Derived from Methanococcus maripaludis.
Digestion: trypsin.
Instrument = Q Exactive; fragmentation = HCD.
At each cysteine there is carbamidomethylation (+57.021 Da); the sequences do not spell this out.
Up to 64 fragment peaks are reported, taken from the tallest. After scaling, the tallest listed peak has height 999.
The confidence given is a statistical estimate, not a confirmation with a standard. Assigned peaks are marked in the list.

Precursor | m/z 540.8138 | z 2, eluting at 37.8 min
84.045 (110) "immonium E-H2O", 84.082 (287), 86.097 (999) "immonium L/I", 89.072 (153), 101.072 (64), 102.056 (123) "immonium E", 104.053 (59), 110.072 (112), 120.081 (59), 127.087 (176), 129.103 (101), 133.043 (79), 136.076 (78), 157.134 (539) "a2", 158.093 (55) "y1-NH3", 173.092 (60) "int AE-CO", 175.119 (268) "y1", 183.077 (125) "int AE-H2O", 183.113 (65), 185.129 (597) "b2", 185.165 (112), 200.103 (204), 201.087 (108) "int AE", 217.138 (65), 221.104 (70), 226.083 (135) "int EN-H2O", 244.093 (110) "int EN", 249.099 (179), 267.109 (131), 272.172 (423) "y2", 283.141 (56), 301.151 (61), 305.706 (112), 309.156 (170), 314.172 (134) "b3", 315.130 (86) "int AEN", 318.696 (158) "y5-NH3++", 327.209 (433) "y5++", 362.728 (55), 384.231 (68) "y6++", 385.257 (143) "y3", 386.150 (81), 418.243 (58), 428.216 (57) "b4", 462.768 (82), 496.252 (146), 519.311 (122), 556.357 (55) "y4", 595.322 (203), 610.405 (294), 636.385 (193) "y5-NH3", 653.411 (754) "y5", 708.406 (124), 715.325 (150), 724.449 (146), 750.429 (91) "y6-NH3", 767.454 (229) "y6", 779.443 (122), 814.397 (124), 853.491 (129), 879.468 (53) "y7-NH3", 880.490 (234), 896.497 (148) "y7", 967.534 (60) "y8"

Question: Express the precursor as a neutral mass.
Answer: By the relation M = (m/z − 1.00728) × 2, M is 1079.613 Da.

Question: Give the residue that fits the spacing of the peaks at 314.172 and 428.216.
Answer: That is a gap of 114.044, so it matches asparagine (N) (residue mass 114.043).

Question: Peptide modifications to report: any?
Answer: Yes, this peptide carries carbamylation on K6.

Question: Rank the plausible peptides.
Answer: LAENPK(+43.01)IPR
Match confidence: high

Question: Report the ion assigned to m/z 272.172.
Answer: m/z 272.172, ion y2, the last 2 residues (PR), charge 1+.